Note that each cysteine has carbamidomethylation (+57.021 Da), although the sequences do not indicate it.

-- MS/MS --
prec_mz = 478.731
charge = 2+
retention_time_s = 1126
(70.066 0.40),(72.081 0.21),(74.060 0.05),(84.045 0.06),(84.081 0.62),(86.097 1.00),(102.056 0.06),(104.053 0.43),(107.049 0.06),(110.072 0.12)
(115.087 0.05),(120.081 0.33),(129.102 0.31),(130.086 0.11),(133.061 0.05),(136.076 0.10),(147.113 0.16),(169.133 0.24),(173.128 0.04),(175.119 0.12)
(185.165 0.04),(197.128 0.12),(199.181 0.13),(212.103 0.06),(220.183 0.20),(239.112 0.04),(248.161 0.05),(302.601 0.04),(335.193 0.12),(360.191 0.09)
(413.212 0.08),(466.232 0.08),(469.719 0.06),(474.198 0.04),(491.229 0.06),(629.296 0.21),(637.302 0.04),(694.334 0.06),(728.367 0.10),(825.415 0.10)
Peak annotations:
  147.113 y1
  248.161 y2
  335.193 y3
  466.232 y4
  629.296 y5
  728.367 y6
  825.415 y7
  413.212 y7^2
  491.229 b4
  129.102 y1-H2O
  130.086 y1-NH3
  360.191 internal PVY
  70.066 Imm-P
  72.081 Imm-V
  74.060 Imm-T
  84.081 Imm-K-NH3
  104.053 Imm-M
  136.076 Imm-Y
Peptide: MPVYMSTK (0.99)
PTMs: none; Elemental formula: C42H69N9O12S2; Theoretical neutral mass: 955.4507 Da; Share of listed intensity explained: 53%; Bond coverage: 7 of 7; From protein: Isocitrate dehydrogenase [NADP] (PF3D7_1345700, Q8I6T2); Protein positions: 233-240; Measured neutral mass: 955.447 Da

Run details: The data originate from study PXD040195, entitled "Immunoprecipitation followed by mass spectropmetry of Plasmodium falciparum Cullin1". Sample: Plasmodium falciparum 3D7. Sample details: material: parasite lysate (asexual erythrocytic stages); genotype: PfCullin-1 GFP knock-in; treatment: GFP-Trap immunoprecipitation; time: asynchronous culture; medium: RPMI 1640-albumax with human erythrocytes; extract: GFP-Trap eluate, in-gel tryptic digest. The proteins were cleaved with trypsin. MS/MS on Q Exactive HF, fragmentation by HCD.